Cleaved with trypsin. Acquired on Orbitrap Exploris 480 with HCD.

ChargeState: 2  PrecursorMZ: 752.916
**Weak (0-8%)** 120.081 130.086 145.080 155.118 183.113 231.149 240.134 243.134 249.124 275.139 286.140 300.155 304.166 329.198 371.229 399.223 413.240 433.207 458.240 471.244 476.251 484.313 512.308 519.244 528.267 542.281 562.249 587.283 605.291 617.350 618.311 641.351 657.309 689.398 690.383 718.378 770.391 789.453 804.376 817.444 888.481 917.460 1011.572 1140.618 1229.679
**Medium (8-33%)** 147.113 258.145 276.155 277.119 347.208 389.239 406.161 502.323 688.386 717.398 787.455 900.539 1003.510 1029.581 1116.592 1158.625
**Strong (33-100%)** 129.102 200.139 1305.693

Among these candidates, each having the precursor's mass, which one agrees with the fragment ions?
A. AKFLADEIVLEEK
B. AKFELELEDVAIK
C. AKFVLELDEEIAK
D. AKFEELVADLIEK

D = AKFEELVADLIEK. Matched b and y ions stand at 10 for A, 10 for B, 7 for C and 22 for D.

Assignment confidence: 99%
Fragment matches:
* 120.081 = imm. F
* 129.102 = y1-H2O
* 130.086 = y1-NH3
* 147.113 = y1
* 183.113 = b2-NH3
* 200.139 = b2
* 243.134 = internal EL
* 249.124 = internal FE-CO
* 258.145 = y2-H2O
* 276.155 = y2
* 277.119 = internal FE
* 286.140 = internal VAD
* 300.155 = internal ADL
* 329.198 = b3-H2O
* 347.208 = b3
* 371.229 = y3-H2O
* 389.239 = y3
* 399.223 = internal LVAD
* 406.161 = internal FEE
* 413.240 = internal ELVA
* 458.240 = b4-H2O
* 471.244 = internal EELV
* 476.251 = b4
* 484.313 = y4-H2O
* 502.323 = y4
* 519.244 = internal FEEL
* 587.283 = b5-H2O
* 605.291 = b5
* 617.350 = y5
* 688.386 = y6
* 690.383 = a6
* 717.398 = y12 2+
* 718.378 = b6
* 787.455 = y7
* 789.453 = a7
* 817.444 = b7
* 888.481 = b8
* 900.539 = y8
* 1003.510 = b9
* 1011.572 = y9-H2O
* 1029.581 = y9
* 1116.592 = b10
* 1140.618 = y10-H2O
* 1158.625 = y10
* 1229.679 = b11
* 1305.693 = y11